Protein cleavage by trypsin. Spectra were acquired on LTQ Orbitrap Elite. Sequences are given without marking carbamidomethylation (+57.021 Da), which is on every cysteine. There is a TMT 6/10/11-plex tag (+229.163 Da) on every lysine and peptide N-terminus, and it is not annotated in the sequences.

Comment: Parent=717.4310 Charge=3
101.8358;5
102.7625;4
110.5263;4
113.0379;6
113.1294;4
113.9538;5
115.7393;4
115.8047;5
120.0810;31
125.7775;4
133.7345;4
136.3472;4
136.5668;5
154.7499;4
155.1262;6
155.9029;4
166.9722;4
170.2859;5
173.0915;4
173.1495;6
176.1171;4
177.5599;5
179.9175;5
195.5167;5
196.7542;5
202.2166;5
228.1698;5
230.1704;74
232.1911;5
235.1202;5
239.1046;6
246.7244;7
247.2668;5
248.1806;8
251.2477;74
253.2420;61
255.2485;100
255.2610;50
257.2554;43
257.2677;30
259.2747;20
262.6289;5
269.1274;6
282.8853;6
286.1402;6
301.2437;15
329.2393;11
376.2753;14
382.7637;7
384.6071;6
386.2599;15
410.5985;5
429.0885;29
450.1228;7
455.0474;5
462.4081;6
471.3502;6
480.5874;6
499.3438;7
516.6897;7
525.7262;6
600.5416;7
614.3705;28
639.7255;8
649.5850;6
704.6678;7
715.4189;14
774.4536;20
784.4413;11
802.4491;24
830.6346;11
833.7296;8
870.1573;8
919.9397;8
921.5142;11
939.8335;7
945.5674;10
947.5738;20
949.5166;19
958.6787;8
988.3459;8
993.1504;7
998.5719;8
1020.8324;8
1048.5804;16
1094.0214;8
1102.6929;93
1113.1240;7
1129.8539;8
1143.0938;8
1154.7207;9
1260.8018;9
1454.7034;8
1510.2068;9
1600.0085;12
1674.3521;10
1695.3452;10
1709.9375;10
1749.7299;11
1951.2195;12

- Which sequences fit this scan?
  VGLDTSFVPNTGKK
Posterior probability: 99%
Competing matches: n/a

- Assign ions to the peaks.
  120.08 -> immonium F, 230.17 -> whole tag, 286.14 -> internal GLD, 301.24 -> a1, 329.24 -> b1, 376.28 -> y1, 386.26 -> b2, 471.35 -> a3, 499.34 -> b3, 614.37 -> b4, 715.42 -> b5, 774.45 -> a6, 784.44 -> b6-H2O, 802.45 -> b6, 949.52 -> b7, 1048.58 -> b8, 1102.69 -> y6